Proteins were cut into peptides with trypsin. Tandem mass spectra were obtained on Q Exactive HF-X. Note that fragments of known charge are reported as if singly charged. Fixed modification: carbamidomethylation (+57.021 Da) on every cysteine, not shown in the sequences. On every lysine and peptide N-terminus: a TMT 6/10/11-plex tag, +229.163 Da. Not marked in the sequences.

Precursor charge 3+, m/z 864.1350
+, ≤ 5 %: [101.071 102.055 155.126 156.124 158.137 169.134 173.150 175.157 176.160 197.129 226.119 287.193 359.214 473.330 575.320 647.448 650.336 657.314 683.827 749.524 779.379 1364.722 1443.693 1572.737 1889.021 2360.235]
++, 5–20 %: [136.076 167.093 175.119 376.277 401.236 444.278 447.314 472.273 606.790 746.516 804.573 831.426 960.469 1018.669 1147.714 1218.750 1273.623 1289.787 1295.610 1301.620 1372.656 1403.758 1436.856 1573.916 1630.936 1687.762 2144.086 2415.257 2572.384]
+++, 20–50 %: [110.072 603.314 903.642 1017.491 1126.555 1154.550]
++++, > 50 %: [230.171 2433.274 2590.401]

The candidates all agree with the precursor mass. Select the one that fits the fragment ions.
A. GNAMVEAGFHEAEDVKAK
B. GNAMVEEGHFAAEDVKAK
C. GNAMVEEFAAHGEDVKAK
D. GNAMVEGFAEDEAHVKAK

B: GNAMVEEGHFAAEDVKAK.

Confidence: high, 99%
Assigned peaks: y1 376.277; y2 447.314; y3 804.573; y4 903.642; y5 1018.669; y6 1147.714; y7 1218.750; y8 1289.787; y9 1436.856; y10 1573.916; y11 1630.936; y13 1889.021; b1 287.193; b2 401.236; b3 472.273; b4 603.314; b6 831.426; b7 960.469; b8 1017.491; b9 1154.550; b10 1301.620; b11 1372.656; b12 1443.693; b13 1572.737; b14 1687.762; b16 2144.086; a3 444.278; a4 575.320; a9 1126.555; a10 1273.623; precursor 2590.401; E immonium 102.055; H immonium 110.072; tag ion 230.171